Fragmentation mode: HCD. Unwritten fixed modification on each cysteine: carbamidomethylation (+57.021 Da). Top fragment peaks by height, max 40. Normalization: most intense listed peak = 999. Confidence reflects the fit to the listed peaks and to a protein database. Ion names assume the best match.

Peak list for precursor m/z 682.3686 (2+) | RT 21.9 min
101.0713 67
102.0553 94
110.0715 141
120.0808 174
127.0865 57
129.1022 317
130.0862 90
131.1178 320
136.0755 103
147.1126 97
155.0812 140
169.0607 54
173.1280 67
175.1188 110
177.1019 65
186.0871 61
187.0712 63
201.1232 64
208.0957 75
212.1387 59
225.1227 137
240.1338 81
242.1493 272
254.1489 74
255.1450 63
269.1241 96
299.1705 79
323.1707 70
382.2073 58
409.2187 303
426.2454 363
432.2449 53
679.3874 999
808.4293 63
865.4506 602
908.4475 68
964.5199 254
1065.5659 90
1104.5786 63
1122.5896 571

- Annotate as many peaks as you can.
  175.1188 is y1 +R, 426.2454 is y4 +PGP, 679.3874 is y7 +PGV, 808.4293 is y8 +E, 865.4506 is y9 +G, 964.5199 is y10 +V, 1065.5659 is y11 +T, 1122.5896 is y12 +G, 242.1493 is b2 +LQ, 299.1705 is b3 +G, 255.1450 is y2-17, 409.2187 is y4-17, 1104.5786 is y12-18, 225.1227 is b2-17, 382.2073 is b4-18, 127.0865 is int(PG-28), 155.0812 is int(PG), 169.0607 is int(GE-18), 173.1280 is int(TV-28), 186.0871 is int(QG), 187.0712 is int(GE), 201.1232 is int(TV), 254.1489 is int(PGV), 101.0713 is immonium Q, 102.0553 is immonium E

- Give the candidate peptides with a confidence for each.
  LQGTVGEPGVPGPR (confident)